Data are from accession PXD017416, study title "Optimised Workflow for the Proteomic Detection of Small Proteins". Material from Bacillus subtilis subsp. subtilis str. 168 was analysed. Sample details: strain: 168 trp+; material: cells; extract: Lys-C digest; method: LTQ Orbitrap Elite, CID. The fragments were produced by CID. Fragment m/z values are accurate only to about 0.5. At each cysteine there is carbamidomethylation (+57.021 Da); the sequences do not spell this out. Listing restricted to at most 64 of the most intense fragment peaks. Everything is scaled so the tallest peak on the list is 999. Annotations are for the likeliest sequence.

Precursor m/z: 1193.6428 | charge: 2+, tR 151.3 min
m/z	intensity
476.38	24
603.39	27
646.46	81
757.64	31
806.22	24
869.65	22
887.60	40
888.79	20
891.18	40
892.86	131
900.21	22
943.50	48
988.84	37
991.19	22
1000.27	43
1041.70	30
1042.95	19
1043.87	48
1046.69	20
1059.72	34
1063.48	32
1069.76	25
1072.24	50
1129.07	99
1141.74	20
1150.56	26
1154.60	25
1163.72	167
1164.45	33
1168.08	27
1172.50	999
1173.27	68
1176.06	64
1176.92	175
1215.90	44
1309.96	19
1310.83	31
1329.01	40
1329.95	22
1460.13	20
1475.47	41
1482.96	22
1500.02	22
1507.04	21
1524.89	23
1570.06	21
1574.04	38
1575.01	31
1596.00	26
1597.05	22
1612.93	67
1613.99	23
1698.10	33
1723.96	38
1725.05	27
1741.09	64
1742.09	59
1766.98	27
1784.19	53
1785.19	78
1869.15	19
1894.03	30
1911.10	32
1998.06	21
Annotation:
- 476.38: y4
- 646.46: y6
- 887.60: y8
- 988.84: y9
- 1059.72: y10
- 1215.90: y11
- 1329.01: y12
- 1460.13: y13
- 1574.04: y14
- 1784.19: y16
- 892.86: y16^2
- 1043.87: y19^2
- 1072.24: y20^2
- 1129.07: y21^2
- 603.39: b6
- 1500.02: b14
- 1612.93: b15
- 1741.09: b16
- 1911.10: b18
- 1998.06: b19
- 757.64: y7-NH3
- 869.65: y8-H2O
- 1154.60: b11-NH3
- 1309.96: b12-H2O
- 1482.96: b14-NH3
- 1596.00: b15-NH3
- 1723.96: b16-NH3
- 1894.03: b18-NH3
- 888.79: y8 iso1
- 1329.95: y12 iso1
- 1575.01: y14 iso1
- 1597.05: b15-NH3 iso1
- 1613.99: b15 iso1
- 1725.05: b16-NH3 iso1
- 1742.09: b16 iso1
Candidate sequences:
- [+43.0058]-SLGSNTPINMIRATLQGLSELK | 0.85
- another sequence or form | 0.15
Elemental formula: C101H176N30O34S; Theoretical neutral mass: 2385.2686 Da; Mass error: +1.0 ppm; Matched intensity: 39%; Cleavages seen: 15 of 21; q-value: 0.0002; Source protein: Small ribosomal subunit protein uS5 (rpsE, P21467); Neutral mass: 2385.271 Da